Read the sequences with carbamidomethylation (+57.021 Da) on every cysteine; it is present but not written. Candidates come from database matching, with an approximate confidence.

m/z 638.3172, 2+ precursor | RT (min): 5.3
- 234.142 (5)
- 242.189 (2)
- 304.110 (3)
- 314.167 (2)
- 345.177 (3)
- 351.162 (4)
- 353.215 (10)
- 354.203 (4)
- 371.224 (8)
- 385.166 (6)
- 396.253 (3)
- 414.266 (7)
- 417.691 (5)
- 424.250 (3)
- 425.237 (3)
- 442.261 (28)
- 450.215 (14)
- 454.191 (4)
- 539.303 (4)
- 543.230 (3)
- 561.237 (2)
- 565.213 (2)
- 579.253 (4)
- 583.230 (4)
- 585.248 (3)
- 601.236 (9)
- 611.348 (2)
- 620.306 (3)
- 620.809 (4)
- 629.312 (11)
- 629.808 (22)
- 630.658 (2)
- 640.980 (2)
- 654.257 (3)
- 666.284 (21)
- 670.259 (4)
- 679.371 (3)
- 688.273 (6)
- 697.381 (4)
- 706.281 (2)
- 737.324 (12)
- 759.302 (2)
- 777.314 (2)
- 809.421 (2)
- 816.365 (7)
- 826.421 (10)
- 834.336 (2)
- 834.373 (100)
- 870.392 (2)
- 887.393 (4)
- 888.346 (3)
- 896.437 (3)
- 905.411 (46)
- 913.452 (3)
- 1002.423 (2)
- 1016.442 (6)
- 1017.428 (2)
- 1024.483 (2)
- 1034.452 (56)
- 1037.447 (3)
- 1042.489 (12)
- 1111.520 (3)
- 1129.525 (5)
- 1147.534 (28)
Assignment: KLEAPASESESK
Certainty: 0.99
Modifications: none
Formula: C53H90N14O22
Theoretical neutral mass: 1274.6354 Da
Neutral mass: 1274.620 Da
Interpreted peaks:
234.142	y2
304.110	SES internal
314.167	LEA internal
353.215	b3-H2O
354.203	b3-NH3
371.224	b3
385.166	PASE internal
414.266	a4
417.691	y8(2+)
424.250	b4-H2O
425.237	b4-NH3
442.261	b4
450.215	y4
579.253	y5
601.236	PASESE internal
629.312	parent-H2O(2+)
629.808	parent-NH3(2+)
666.284	y6
679.371	b7-H2O
697.381	b7
737.324	y7
816.365	y8-H2O
826.421	b8
834.373	y8
887.393	y9-H2O
905.411	y9
913.452	b9
1016.442	y10-H2O
1017.428	y10-NH3
1024.483	b10-H2O
1034.452	y10
1042.489	b10
1111.520	b11-H2O
1129.525	b11
1147.534	y11

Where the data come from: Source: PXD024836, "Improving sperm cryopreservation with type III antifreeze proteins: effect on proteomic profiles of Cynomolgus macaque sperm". Conditions of this sample: organism: Macaca fascicularis; material: sperm. The proteins underwent trypsin digestion. Note that the instrument was timsTOF Pro.